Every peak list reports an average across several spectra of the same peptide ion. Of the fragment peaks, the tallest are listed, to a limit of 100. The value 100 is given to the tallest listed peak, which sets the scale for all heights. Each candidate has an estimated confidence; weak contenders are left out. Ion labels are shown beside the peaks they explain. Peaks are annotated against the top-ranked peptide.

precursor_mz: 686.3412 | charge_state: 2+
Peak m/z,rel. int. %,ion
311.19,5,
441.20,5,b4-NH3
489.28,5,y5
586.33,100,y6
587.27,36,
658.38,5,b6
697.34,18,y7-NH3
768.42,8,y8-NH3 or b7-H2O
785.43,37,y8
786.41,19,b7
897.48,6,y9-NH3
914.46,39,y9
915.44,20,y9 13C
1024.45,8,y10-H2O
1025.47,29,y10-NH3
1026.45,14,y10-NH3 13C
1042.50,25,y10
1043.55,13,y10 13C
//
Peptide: TN[Deamidated]LQEAQPLGN[Deamidated]GK (high, 99%)
Theoretical neutral mass: 1370.6678 Da
Protein: Outer membrane porin F (ompF, P02931)
Protein positions: 219-231
Organism: Escherichia coli
Order not fixed by the main ion series: T1-L3, L9-K13

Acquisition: Derived from Escherichia coli. Fragmented using HCD. Fragment masses are of low resolution, good to about 0.5 m/z.